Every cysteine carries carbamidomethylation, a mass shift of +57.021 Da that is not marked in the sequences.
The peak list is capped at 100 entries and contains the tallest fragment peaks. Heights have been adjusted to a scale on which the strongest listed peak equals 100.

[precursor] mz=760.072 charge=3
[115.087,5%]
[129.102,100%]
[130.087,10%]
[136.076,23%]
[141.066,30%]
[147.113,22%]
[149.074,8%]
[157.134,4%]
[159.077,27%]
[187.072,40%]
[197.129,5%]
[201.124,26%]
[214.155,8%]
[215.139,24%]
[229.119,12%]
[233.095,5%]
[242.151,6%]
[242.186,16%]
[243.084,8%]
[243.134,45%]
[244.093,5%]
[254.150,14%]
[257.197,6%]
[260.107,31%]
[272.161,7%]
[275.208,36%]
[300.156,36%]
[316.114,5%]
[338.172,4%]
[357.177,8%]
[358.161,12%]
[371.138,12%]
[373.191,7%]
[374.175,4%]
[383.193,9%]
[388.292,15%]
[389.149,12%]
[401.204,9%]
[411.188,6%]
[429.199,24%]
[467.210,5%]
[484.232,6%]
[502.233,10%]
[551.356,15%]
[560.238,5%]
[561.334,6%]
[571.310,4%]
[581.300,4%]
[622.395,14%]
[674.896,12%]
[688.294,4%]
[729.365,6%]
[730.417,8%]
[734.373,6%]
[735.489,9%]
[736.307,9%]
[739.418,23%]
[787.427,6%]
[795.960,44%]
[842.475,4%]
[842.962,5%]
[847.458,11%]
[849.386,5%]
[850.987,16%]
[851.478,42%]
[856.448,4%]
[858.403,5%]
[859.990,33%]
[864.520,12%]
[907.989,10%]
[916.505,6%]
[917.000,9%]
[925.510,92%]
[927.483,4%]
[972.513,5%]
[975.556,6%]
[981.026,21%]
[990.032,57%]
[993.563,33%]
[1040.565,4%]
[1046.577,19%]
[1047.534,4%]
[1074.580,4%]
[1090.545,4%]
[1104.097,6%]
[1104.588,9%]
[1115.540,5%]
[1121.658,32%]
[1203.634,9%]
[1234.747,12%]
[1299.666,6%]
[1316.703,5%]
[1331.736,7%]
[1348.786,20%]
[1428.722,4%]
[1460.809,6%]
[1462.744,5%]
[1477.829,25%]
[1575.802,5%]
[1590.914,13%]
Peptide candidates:
1. ADLEMQIENLKEELAYLKK (high, 99%)
Theoretical neutral mass: 2277.1926 Da
Bond coverage: 17 of 18
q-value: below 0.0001
From protein: Keratin, type I cytoskeletal 17 (KRT17, Q04695)
Species: Homo sapiens
Measured neutral mass: 2277.194 Da
Order not shown by the fragments: E13-L14
Interpreted peaks: [(129.102, "y1-H2O"), (130.087, "y1-NH3"), (136.076, "imm Y"), (147.113, "y1"), (159.077, "a2"), (187.072, "b2"), (201.124, "DL-CO internal"), (214.155, "QI-CO internal"), (215.139, "LE-CO internal"), (229.119, "DL internal"), (242.151, "QI internal"), (242.186, "LK internal"), (243.134, "LE internal"), (244.093, "EN internal"), (257.197, "y2-H2O"), (260.107, "MQ internal"), (272.161, "a3"), (275.208, "y2"), (300.156, "b3"), (357.177, "IEN internal"), (358.161, "DLE internal"), (371.138, "EMQ-H2O internal"), (373.191, "MQI internal"), (374.175, "LEM internal"), (388.292, "y3"), (389.149, "EMQ internal"), (401.204, "a4"), (411.188, "b4-H2O"), (429.199, "b4"), (502.233, "LEMQ internal"), (551.356, "y4"), (560.238, "b5"), (561.334, "y9²⁺"), (622.395, "y5"), (674.896, "y11²⁺"), (688.294, "b6"), (730.417, "y12-H2O²⁺"), (739.418, "y12²⁺"), (795.960, "y13²⁺"), (850.987, "y14-H2O²⁺"), (851.478, "y14-NH3²⁺"), (859.990, "y14²⁺"), (864.520, "y7"), (916.505, "y15-H2O²⁺"), (917.000, "y15-NH3²⁺"), (925.510, "y15²⁺"), (975.556, "y8-H2O"), (981.026, "y16-H2O²⁺"), (990.032, "y16²⁺"), (993.563, "y8"), (1046.577, "y17²⁺"), (1104.097, "y18²⁺"), (1121.658, "y9"), (1234.747, "y10"), (1348.786, "y11"), (1460.809, "y12-NH3"), (1477.829, "y12"), (1590.914, "y13")]

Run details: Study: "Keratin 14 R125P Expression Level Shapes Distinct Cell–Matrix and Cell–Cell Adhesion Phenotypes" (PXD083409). Taxonomy: Homo sapiens. The sample: material: integrin adhesion complexes from keratinocytes; time: 72 h culture; extract: DTBP-crosslinked integrin adhesion complex isolation, in-gel trypsin digestion. Enzymatic digestion was performed using trypsin. The mass spectrometer used for acquisition was Q Exactive HF.